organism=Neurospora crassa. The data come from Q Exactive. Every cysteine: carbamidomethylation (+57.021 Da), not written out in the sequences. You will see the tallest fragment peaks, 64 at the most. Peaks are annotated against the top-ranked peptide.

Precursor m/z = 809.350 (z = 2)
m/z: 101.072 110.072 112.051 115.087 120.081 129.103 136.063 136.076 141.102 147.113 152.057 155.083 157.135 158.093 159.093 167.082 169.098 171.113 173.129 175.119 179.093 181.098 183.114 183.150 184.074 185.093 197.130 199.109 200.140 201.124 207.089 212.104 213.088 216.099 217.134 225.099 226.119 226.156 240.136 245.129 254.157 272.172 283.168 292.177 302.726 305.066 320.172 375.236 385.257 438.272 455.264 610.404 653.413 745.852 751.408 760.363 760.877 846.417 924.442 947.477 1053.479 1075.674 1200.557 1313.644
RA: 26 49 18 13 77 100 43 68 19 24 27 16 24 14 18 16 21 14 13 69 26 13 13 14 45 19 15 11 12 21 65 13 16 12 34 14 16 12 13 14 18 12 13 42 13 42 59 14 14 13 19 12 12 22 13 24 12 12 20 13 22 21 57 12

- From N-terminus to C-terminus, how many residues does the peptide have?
  It has 13 residues.

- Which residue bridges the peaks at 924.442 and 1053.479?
  Observed difference: 129.037. Matching residue: glutamate (E). Residue mass: 129.043.

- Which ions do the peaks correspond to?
  175.119 → y(1) +R
375.236 → y(3) +IS
924.442 → y(8)
1053.479 → y(9) +E
1200.557 → y(10) +F
1313.644 → y(11) +I
305.066 → b(2) +S[Phospho]H
158.093 → y(1)-NH3
207.089 → b(2)-H3PO4
320.172 → b(3)-H3PO4
760.363 → precursor-H3PO4^2
110.072 → Imm-H
120.081 → Imm-F
760.877 → precursor-H3PO4^2 isotope

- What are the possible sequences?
  S[Phospho]HIFEDSFAEISR
ID confidence: 0.99
Other candidates: none close

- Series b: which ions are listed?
  b2.

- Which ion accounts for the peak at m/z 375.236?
  At m/z 375.236 the ion is y(3), which denotes the last 3 residues (ISR), charge 1+.

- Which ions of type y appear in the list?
  y1, y3, y8, y9, y10 and y11.